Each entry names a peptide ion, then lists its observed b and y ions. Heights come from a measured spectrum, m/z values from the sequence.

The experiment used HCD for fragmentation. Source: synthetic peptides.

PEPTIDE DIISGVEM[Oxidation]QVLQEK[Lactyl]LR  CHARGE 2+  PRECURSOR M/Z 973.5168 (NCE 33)
[175.12,516] "y1"
[229.12,723] "b2"
[288.20,261] "y2"
[342.20,167] "b3"
[486.26,59] "b5"
[488.32,314] "y3"
[585.32,44] "b6"
[617.36,386] "y4"
[745.42,622] "y5"
[858.50,1000] "y6"
[957.57,494] "y7"
[1085.63,379] "y8"
[1232.67,233] "y9"
[1361.71,433] "y10"
[1460.78,69] "y11"
[1517.80,192] "y12"
[1604.83,256] "y13"

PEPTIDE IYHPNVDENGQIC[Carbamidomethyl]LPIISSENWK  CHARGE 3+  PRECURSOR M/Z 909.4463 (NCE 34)
[147.11,431] "y1"
[414.21,227] "b3"
[447.24,122] "y3"
[663.31,128] "y5"
[750.34,384] "y6"
[839.40,102] "b7"
[863.43,256] "y7"
[968.45,235] "b8"
[976.51,130] "y8"
[1073.56,1000] "y9"
[1139.51,111] "b10"
[1186.65,150] "y10"
[1267.57,396] "b11"
[1346.68,154] "y11"
[1380.65,144] "b12"
[1459.76,97] "y12"

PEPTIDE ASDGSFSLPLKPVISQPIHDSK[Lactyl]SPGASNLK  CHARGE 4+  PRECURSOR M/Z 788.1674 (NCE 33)
[147.11,138] "y1"
[159.08,319] "b2"
[260.20,73] "y2"
[274.10,60] "b3"
[331.12,54] "b4"
[343.70,60] "y7(2+)"
[374.24,66] "y3"
[418.16,44] "b5"
[461.27,115] "y4"
[532.31,22] "y5"
[589.33,67] "y6"
[656.83,277] "y12(2+)"
[683.03,31] "y19(3+)"
[686.38,494] "y7"
[713.37,26] "y13(2+)"
[725.73,140] "y20(3+)"
[761.90,307] "y14(2+)"
[765.34,27] "b8"
[773.42,236] "y8"
[795.78,183] "y22(3+)"
[833.47,39] "y23(3+)"
[862.48,79] "y24(3+)"
[869.44,176] "y16(2+)"
[911.50,103] "y25(3+)"
[925.98,196] "y17(2+)"
[940.51,96] "y26(3+)"
[959.52,155] "y27(3+)"
[973.53,71] "y9"
[975.52,49] "y18(2+)"
[997.86,183] "y28(3+)"
[1024.04,1000] "y19(2+)"
[1026.88,57] "y29(3+)"
[1060.56,237] "y10"
[1088.09,135] "y20(2+)"
[1144.63,57] "y21(2+)"
[1175.59,263] "y11"
[1193.16,466] "y22(2+)"
[1249.70,34] "y23(2+)"
[1312.65,279] "y12"
[1425.73,33] "y13"
[1522.79,272] "y14"
[1737.88,50] "y16"

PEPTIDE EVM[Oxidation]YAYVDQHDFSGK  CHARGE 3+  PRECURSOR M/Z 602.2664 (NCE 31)
[147.11,999] "y1"
[204.13,403] "y2"
[229.12,695] "b2"
[291.17,150] "y3"
[376.15,329] "b3"
[409.69,62] "y7(2+)"
[467.21,191] "y8(2+)"
[516.74,347] "y9(2+)"
[539.22,325] "b4"
[553.26,341] "y5"
[598.27,281] "y10(2+)"
[610.25,26] "b5"
[633.79,317] "y11(2+)"
[684.28,35] "b11(2+)"
[690.32,751] "y6"
[715.32,308] "y12(2+)"
[788.84,47] "y13(2+)"
[818.38,1000] "y7"
[933.41,503] "y8"
[1032.47,299] "y9"
[1195.54,209] "y10"
[1266.57,118] "y11"

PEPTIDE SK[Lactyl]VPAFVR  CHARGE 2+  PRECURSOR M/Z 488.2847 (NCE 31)
[175.12,106] "y1"
[274.19,12] "y2"
[288.16,663] "b2"
[295.18,72] "y5(2+)"
[344.71,5] "y6(2+)"
[387.22,188] "b3"
[421.26,3] "y3"
[444.77,5] "y7(2+)"
[492.29,21] "y4"
[555.31,3] "b5"
[589.35,1000] "y5"
[688.41,339] "y6"
[801.45,4] "b7"
[888.53,2] "y7"

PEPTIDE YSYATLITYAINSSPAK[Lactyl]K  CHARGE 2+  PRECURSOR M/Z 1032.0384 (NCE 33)
[147.11,236] "y1"
[251.10,272] "b2"
[347.23,266] "y2"
[515.32,1000] "y4"
[602.35,199] "y5"
[689.38,227] "y6"
[916.51,275] "y8"
[987.55,343] "y9"
[1150.61,209] "y10"
[1251.66,412] "y11"
[1364.74,188] "y12"

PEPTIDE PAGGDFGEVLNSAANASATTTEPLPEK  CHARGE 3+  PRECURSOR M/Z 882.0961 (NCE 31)
[147.11,325] "y1"
[169.10,139] "b2"
[226.12,141] "b3"
[276.16,91] "y2"
[283.14,101] "b4"
[373.21,1000] "y3"
[398.17,321] "b5"
[486.29,62] "y4"
[508.27,8] "y9(2+)"
[545.24,83] "b6"
[583.34,752] "y5"
[602.26,92] "b7"
[712.39,246] "y6"
[715.36,40] "y14(2+)"
[731.30,621] "b8"
[794.40,18] "y16(2+)"
[813.44,326] "y7"
[830.37,694] "b9"
[914.48,183] "y8"
[943.45,195] "b10"
[1015.53,297] "y9"
[1057.49,125] "b11"
[1086.57,250] "y10"
[1144.53,17] "b12"
[1173.60,493] "y11"
[1215.56,139] "b13"
[1238.60,18] "y25(2+)"
[1244.64,186] "y12"
[1286.60,62] "b14"
[1358.68,65] "y13"
[1400.64,75] "b15"
[1429.72,110] "y14"
[1587.79,21] "y16"

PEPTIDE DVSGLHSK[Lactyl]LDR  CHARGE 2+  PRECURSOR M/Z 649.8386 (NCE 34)
[175.12,621] "y1"
[215.10,394] "b2"
[290.15,61] "y2"
[302.13,36] "b3"
[359.16,140] "b4"
[403.23,118] "y3"
[414.22,661] "y6(2+)"
[470.76,89] "y7(2+)"
[472.24,123] "b5"
[499.27,211] "y8(2+)"
[542.79,681] "y9(2+)"
[592.33,149] "y10(2+)"
[603.35,171] "y4"
[609.30,105] "b6"
[690.38,860] "y5"
[696.33,62] "b7"
[827.44,1000] "y6"
[896.45,33] "b8"
[940.52,104] "y7"
[997.54,319] "y8"
[1009.53,30] "b9"
[1084.57,707] "y9"
[1124.56,61] "b10"

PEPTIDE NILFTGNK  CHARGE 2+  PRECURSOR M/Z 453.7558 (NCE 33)
[147.11,227] "y1"
[228.13,552] "b2"
[261.16,296] "y2"
[318.18,373] "y3"
[341.22,107] "b3"
[419.22,810] "y4"
[566.29,793] "y5"
[679.38,1000] "y6"

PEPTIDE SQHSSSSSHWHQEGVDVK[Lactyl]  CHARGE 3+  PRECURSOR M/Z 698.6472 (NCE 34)
[110.07,1000] "y1(2+)"
[216.10,134] "b2"
[353.16,214] "b3"
[440.19,74] "b4"
[492.24,71] "y8(2+)"
[527.22,43] "b5"
[624.76,47] "b11(2+)"
[688.79,60] "b12(2+)"
[718.36,82] "y6"
[781.82,149] "b14(2+)"
[784.36,43] "y13(2+)"
[827.88,153] "y14(2+)"
[846.42,70] "y7"
[871.39,325] "y15(2+)"
[925.38,570] "b9"
[939.92,193] "y16(2+)"
[983.48,239] "y8"
[1111.46,57] "b10"
[1169.56,115] "y9"
[1248.51,56] "b11"

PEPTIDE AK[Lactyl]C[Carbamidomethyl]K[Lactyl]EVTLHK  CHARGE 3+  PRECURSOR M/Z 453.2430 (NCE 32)
[147.11,131] "y1"
[249.66,17] "y4(2+)"
[272.16,122] "b2"
[284.17,77] "y2"
[299.19,6] "y5(2+)"
[363.71,4] "y6(2+)"
[397.26,31] "y3"
[430.71,1] "b6(2+)"
[463.77,8] "y7(2+)"
[481.24,1000] "b7(2+)"
[498.30,110] "y4"
[537.78,6] "b8(2+)"
[597.37,60] "y5"
[643.84,1] "y9(2+)"
[726.41,49] "y6"
[761.35,2] "b5"
[860.42,1] "b6"
[926.53,17] "y7"

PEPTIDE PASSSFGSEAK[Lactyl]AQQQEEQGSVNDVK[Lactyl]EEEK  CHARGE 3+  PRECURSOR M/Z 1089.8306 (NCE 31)
[147.11,531] "y1"
[169.10,76] "b2"
[256.13,158] "b3"
[276.16,154] "y2"
[343.16,148] "b4"
[405.20,195] "y3"
[430.19,115] "b5"
[531.75,80] "y8(2+)"
[534.24,641] "y4"
[577.26,58] "b6"
[596.78,263] "b12(2+)"
[634.28,481] "b7"
[717.34,42] "y12(2+)"
[721.32,184] "b8"
[724.84,65] "b14(2+)"
[734.36,488] "y5"
[833.43,263] "y6"
[850.36,166] "b9"
[853.39,42] "b16(2+)"
[910.41,346] "y15(2+)"
[917.91,228] "b17(2+)"
[921.39,345] "b10"
[948.45,238] "y7"
[1010.45,120] "b19(2+)"
[1062.49,1000] "y8"
[1073.99,200] "y18(2+)"
[1103.50,73] "b21(2+)"
[1121.51,507] "b11"
[1161.56,168] "y9"
[1174.05,72] "y19(2+)"
[1192.55,205] "b12"
[1248.60,219] "y10"
[1305.62,550] "y11"
[1320.61,296] "b13"
[1346.11,149] "y23(2+)"
[1433.68,258] "y12"
[1448.67,35] "b14"
[1562.72,69] "y13"
[1576.72,111] "b15"
[1691.76,107] "y14"